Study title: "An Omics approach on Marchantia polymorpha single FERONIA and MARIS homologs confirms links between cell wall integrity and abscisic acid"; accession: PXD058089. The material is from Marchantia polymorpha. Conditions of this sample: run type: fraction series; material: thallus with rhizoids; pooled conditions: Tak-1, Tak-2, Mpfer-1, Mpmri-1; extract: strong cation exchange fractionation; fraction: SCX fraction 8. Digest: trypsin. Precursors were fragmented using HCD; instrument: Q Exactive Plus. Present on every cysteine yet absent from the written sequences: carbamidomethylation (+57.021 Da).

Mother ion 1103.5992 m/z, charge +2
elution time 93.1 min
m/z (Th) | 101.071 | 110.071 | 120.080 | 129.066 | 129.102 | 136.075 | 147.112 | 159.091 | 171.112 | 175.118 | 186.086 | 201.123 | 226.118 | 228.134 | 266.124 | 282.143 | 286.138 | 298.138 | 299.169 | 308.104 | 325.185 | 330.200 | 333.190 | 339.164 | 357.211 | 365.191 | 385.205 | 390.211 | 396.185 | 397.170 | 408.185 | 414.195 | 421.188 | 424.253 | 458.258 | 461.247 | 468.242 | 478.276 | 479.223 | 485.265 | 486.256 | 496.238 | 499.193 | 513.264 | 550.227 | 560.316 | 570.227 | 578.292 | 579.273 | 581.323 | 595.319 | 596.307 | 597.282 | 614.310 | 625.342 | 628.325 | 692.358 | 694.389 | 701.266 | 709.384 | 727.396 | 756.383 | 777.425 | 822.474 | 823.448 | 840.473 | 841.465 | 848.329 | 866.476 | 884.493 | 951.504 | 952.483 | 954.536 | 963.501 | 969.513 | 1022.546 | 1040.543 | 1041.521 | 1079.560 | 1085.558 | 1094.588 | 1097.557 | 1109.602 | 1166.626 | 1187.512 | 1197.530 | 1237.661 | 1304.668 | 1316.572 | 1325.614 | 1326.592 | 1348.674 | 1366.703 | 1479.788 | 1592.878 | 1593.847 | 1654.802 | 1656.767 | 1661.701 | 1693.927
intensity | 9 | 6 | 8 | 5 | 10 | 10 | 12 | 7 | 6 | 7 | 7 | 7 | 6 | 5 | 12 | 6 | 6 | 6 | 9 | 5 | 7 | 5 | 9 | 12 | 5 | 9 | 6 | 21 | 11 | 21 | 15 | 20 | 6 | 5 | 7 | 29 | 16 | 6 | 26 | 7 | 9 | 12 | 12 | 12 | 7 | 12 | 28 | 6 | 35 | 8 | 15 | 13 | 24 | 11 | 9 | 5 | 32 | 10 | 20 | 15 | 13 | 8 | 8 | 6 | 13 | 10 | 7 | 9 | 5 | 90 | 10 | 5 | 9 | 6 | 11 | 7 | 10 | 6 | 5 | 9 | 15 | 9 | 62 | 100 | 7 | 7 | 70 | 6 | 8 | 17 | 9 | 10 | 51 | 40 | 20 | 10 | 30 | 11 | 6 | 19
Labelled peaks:
a1	101.071
int AG	129.066
y1-H2O	129.102
y1	147.112
imm W	159.091
int GL	171.112
b2	186.086
int VT	201.123
int PQ	226.118
int GGL	228.134
b3-NH3	282.143
int GLD	286.138
b3	299.169
int PGGL	325.185
y2	333.190
int GLDV	385.205
y3	390.211
b4-H2O	396.185
b4-NH3	397.170
b4	414.195
int PGGLV	424.253
y4	461.247
a5	485.265
b5-NH3	496.238
b5	513.264
y5	560.316
b6-NH3	597.282
b6	614.310
b7-H2O	709.384
b7	727.396
b8-H2O	822.474
b8-NH3	823.448
b8	840.473
y9	884.493
b9-H2O	951.504
b9	969.513
b10-H2O	1022.546
b11-H2O	1079.560
parent-H2O(2+)	1094.588
y11	1109.602
y12	1166.626
y13	1237.661
b13-H2O	1304.668
y14	1366.703
y15	1479.788
y16	1592.878
y17	1693.927
Shortlist:
1. QGLDVTLLEAGPQPGGLVAGWK | firm
Elemental formula: C100H160N26O30
Matched intensity: 60%
Backbone bonds with an ion: 16 of 21
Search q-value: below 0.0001
Measured neutral mass: 2205.184 Da
Order taken from the database: Q1-G2, P12-Q13, P14-L17